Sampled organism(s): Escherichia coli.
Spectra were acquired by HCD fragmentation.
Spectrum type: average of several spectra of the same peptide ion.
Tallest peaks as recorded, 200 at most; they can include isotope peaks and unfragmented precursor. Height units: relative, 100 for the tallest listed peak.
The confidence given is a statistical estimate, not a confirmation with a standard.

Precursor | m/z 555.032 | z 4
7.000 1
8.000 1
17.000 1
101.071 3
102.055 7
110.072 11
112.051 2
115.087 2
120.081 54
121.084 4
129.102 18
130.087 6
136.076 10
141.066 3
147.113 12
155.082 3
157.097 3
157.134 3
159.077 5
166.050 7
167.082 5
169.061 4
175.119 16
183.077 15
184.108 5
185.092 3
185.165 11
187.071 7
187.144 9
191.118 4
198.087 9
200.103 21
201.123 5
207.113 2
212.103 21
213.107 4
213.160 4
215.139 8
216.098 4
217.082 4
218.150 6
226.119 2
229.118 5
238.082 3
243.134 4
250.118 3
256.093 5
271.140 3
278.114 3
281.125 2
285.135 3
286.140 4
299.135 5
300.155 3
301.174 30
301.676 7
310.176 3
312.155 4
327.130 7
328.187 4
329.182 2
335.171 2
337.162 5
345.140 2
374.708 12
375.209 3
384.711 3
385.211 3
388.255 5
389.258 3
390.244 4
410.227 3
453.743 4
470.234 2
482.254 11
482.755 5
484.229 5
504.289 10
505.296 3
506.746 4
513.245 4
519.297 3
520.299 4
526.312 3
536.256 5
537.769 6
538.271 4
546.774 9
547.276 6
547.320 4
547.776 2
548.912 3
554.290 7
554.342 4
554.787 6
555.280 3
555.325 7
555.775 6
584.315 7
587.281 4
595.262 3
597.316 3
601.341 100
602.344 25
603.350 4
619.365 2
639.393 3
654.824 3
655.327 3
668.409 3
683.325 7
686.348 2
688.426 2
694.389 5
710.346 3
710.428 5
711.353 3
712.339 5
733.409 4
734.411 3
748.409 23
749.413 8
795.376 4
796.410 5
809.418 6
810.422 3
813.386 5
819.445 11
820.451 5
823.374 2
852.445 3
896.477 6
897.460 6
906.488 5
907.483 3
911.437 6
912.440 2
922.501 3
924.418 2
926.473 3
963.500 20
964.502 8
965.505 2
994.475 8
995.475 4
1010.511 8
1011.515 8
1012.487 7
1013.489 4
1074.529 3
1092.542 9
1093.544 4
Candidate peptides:
  AQAQHFIDTLEGSAFPNSKR (confident, 99%)
Intensity explained: 67%; Stretches of unproven order: A1-Q2, Q4-H5, S18-K19
Marked peaks: 601.341 (y5), 120.081 (F immonium), 301.174 (y5²⁺), 602.344 (y5 13C), 748.409 (y6), 200.103 (b2), 212.103 (internal PN), 963.500 (y9), 175.119 (y1), 183.077 (b2-NH3), 374.708 (y6²⁺), 482.254 (y9²⁺), 110.072 (H immonium), 819.445 (y7), 504.289 (y4), 198.087 (internal GSA-H2O), 546.774 (y10²⁺), 1092.542 (y10), 187.144 (internal TL-CO), 964.502 (y9 13C), 215.139 (internal TL), 749.413 (y6 13C), 994.475 (b9-H2O), 683.325 (b6), 187.071 (internal EG), 102.055 (E immonium), 301.676 (y5²⁺ 13C), 584.315 (y5-NH3), 1012.487 (b9), 537.769 (y10-H2O²⁺), 547.276 (y10²⁺ 13C), 911.437 (b8), 159.077 (internal SA), 796.410 (b7), 184.108 (internal PN-CO), 201.123 (internal ID-CO), 484.229 (internal AQHF), 482.755 (y9²⁺ 13C), 299.135 (internal PNS), 337.162 (internal AQH), 536.256 (b5), 229.118 (internal ID), 820.451 (y7 13C), 243.134 (internal LE), 169.061 (internal EG-H2O), 1093.544 (y10 13C), 213.107 (internal PN 13C), 121.084 (F immonium 13C), 217.082 (internal DT), 390.244 (y3), 995.475 (b9-H2O 13C), 1013.489 (b9 13C), 453.743 (y8²⁺), 538.271 (y10-H2O²⁺ 13C), 513.245 (internal HFID), 506.746 (b9²⁺), 603.350 (y5 13C2), 216.098 (internal GSA), 285.135 (internal HF), 101.071 (Q immonium), 375.209 (y6²⁺ 13C), 141.066 (internal SA-H2O), 505.296 (y4 13C), 711.353 (y13²⁺), 655.327 (a6), 271.140 (b3), 300.155 (internal LEG), 410.227 (y7²⁺), 1074.529 (y10-H2O), 281.125 (internal PNS-H2O), 912.440 (b8 13C), 345.140 (internal EGSA), 965.505 (y9 13C2), 547.776 (y10²⁺ 13C2)